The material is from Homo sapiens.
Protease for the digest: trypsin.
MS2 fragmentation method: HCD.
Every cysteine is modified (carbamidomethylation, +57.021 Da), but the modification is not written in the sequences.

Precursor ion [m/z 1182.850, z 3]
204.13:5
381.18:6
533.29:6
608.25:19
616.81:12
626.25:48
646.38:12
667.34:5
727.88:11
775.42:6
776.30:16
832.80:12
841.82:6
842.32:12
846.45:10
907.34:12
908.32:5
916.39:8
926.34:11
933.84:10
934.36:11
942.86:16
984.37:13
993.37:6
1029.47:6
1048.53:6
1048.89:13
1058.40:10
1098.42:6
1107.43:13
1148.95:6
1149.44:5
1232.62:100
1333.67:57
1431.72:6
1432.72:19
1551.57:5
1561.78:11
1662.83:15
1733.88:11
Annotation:
- y2 +GK, 204.13
- y5 +TDL, 533.29
- y6 +L, 646.38
- y7 +E, 775.42
- y8 +A, 846.45
- y10 +AM, 1048.53
- y12 +PS, 1232.62
- y12^2+, 616.81
- y13 +T, 1333.67
- y13^2+, 667.34
- y14 +V, 1432.72
- y15 +E, 1561.78
- y16 +T, 1662.83
- y17 +A, 1733.88
- b7, 626.25
- b16, 1551.57
- b16^2+, 776.30
- b17^2+ +M, 841.82
- b18^2+ +M, 907.34
- b19^2+ +A, 942.86
- b20^2+ +T, 993.37
- b22^2+ +EV, 1107.43
- b7-18, 608.25
- b17-18^2+, 832.80
- b19-18^2+, 933.84
- b20-18^2+, 984.37
- b21-18^2+, 1048.89
- b22-18^2+, 1098.42
- b23-18^2+, 1148.95
- internal-PPAD, 381.18
Suggested sequence: GADHSSAPPADGDDEEMMATEVTPSAMAELTDLGK
Confidence in the match: strong
Monoisotopic mass: 3545.5120 Da; Protein: Exportin-5 (XPO5, Q9HAV4); Position in protein: 982-1016; Taxon: Homo sapiens; Observed mass: 3545.528 Da